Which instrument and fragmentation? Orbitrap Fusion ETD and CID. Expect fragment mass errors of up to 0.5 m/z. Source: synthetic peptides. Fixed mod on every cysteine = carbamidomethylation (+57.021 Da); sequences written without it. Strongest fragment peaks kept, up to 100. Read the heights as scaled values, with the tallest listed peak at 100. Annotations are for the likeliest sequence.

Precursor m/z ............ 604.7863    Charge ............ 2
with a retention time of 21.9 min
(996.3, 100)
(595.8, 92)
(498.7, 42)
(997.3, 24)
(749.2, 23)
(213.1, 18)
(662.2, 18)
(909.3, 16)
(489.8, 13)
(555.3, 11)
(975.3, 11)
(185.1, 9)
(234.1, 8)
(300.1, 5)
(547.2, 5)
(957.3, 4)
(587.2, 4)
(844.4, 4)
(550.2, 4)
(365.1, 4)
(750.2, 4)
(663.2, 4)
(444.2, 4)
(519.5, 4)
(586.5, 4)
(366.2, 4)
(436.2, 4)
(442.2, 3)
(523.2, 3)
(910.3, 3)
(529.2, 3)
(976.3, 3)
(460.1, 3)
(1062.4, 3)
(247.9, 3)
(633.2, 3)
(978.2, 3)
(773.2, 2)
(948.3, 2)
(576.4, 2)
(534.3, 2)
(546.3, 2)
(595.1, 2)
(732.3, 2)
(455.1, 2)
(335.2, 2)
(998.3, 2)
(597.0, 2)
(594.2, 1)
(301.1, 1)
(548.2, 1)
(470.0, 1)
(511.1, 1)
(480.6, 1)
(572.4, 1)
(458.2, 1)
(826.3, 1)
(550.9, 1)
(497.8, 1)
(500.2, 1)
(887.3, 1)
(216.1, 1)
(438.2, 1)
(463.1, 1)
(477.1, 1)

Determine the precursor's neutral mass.
Take the m/z, subtract 1.00728, multiply what remains by 2, and you get 1207.558 Da.

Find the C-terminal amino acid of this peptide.
Lysine [K].

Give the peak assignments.
y2+ (234.1); y3+ (365.1); y4+ (436.2); y6+ (662.2); y7+ (749.2); y8+ (909.3); y9+ (996.3); y9++ (498.7); y10++ (555.3); b2+ (213.1); b3+ (300.1); b4+ (460.1); b7+ (773.2); b8+ (844.4); b9+ (975.3); b10+ (1062.4); y9-H2O+ (978.2); y9-H2O++ (489.8); b4-H2O+ (442.2); b5-H2O+ (529.2); b9-H2O+ (957.3); a2+ (185.1); precursor-H2O++ (595.8); y6+ isotope (663.2); y7+ isotope (750.2); y8+ isotope (910.3); b9+ isotope (976.3); y9+ isotope (997.3)

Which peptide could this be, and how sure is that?
- VLSCSPEAMSK (confident, 99%)

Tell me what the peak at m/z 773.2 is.
Assignment for m/z 773.2: b7+, i.e. the first 7 residues (VLSCSPE), charge 1+.